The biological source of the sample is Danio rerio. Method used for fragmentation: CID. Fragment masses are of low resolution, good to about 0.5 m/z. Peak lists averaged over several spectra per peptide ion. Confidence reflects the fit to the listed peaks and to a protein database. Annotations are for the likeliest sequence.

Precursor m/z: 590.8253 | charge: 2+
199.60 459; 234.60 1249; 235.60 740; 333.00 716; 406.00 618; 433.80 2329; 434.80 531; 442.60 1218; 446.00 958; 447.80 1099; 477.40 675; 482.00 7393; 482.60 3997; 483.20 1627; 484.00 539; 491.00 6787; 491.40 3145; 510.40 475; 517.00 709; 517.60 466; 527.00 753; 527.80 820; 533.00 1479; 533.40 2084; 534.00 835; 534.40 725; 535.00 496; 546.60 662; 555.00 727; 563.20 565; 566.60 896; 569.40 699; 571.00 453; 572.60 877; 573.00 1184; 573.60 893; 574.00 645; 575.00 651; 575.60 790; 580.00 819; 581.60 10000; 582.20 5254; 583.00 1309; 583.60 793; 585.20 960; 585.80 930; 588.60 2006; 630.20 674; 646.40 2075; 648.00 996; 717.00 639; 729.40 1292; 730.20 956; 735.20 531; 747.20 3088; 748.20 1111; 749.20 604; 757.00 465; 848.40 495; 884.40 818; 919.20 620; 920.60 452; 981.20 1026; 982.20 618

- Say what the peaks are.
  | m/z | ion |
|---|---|
| 333.00 | y3 |
| 446.00 | y4 |
| 533.00 | y5 |
| 747.20 | y7 |
| 884.40 | y8 |
| 442.60 | y8^2+ |
| 981.20 | y9 |
| 491.00 | y9^2+ |
| 648.00 | b7 |
| 735.20 | b8 |
| 848.40 | b9 |
| 919.20 | b10 |
| 517.00 | b6-H2O |
| 630.20 | b7-H2O |
| 717.00 | b8-H2O |
| 406.00 | a5 |
| 581.60 | parent-H2O^2+ |
| 748.20 | y7 13C |
| 982.20 | y9 13C |

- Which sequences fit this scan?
  AGAPHTLSLASR (99%)

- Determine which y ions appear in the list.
  y3, y4, y5, y7, y8 and y9.

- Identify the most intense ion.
  Identity of m/z 581.60: parent-H2O^2+ - the whole peptide after loss of water.

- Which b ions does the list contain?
  b7, b8, b9 and b10.